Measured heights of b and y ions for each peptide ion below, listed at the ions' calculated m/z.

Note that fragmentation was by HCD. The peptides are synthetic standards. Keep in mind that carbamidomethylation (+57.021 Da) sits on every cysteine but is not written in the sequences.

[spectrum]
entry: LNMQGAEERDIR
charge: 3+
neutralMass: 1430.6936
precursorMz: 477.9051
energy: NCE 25
M/Z|I|label
175.119|2|y1
228.134|26|b2
288.203|43|y2
344.690|4|y5^2
359.175|7|b3
409.212|2|y6^2
444.730|2|y7^2
473.241|52|y8^2
537.270|31|y9^2
572.756|2|b10^2
602.791|100|y10^2
659.812|71|y11^2

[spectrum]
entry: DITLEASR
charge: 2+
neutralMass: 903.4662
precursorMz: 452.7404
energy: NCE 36
M/Z|I|label
175.119|25|y1
229.118|24|b2
262.151|6|y2
330.166|7|b3
333.188|39|y3
462.231|62|y4
575.315|40|y5
676.362|100|y6

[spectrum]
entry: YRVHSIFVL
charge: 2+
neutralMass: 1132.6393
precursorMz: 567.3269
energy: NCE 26
M/Z|I|label
132.102|3|y1
231.170|12|y2
322.169|6|b5^2
378.239|3|y3
378.711|29|b6^2
452.245|100|b7^2
501.780|48|b8^2
556.299|6|b4
643.331|6|b5
756.415|24|b6
903.484|31|b7
1002.552|5|b8